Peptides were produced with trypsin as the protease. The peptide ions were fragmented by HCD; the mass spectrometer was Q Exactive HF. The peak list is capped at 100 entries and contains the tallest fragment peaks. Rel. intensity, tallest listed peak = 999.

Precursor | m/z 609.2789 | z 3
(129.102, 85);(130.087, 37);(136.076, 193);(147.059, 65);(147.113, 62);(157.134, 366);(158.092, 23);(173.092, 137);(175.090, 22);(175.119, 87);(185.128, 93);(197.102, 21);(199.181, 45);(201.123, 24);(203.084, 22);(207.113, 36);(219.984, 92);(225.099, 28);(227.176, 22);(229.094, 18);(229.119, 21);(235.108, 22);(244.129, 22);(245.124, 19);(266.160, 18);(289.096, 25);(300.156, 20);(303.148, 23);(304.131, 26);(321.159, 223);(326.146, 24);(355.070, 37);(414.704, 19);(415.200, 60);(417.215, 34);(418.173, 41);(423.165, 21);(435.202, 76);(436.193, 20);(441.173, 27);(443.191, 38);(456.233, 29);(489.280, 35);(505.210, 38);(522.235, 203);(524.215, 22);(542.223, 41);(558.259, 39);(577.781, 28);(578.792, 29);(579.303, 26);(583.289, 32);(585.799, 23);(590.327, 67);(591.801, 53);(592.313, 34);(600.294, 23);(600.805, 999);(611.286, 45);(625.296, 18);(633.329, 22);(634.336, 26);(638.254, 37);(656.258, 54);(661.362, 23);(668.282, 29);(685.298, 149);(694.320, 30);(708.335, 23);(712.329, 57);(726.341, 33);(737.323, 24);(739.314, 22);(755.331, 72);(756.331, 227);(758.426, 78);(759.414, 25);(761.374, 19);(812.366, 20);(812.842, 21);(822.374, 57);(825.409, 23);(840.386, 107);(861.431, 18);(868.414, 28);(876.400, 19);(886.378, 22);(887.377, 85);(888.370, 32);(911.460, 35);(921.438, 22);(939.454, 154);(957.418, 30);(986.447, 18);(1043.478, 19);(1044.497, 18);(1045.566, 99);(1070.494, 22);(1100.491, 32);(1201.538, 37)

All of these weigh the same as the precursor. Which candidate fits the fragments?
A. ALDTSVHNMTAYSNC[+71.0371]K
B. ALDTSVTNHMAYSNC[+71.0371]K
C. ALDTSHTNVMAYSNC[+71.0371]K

C, that is, ALDTSHTNVMAYSNC[+71.0371]K. Matched b and y fragment ions: 9 for A, 11 for B and 17 for C.

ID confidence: 90%
Fragment assignments: y1 (147.113) | y2 (321.159) | y3 (435.202) | y4 (522.235) | y5 (685.298) | y6 (756.331) | y7 (887.377) | y8 (986.447) | y9 (1100.491) | y10 (1201.538) | b2 (185.128) | b3 (300.156) | b6 (625.296) | b7 (726.341) | b8 (840.386) | b9 (939.454) | b10 (1070.494) | y1-H2O (129.102) | y1-NH3 (130.087) | y2-H2O (303.148) | y2-NH3 (304.131) | y3-NH3 (418.173) | y4-NH3 (505.210) | y6-NH3 (739.314) | y13-NH3^2+ (755.331) | y14-NH3^2+ (812.842) | b7-H2O (708.335) | b8-H2O (822.374) | b9-H2O (921.438) | a2 (157.134) | a9 (911.460) | MA-CO internal (175.090) | SH-CO internal (197.102) | LD-CO internal (201.123) | MA internal (203.084) | AY-CO internal (207.113) | SH internal (225.099) | LD internal (229.119) | AY internal (235.108) | NC[+71.0371] internal (289.096) | TSH internal (326.146) | DTSH internal (441.173) | immonium Y (136.076)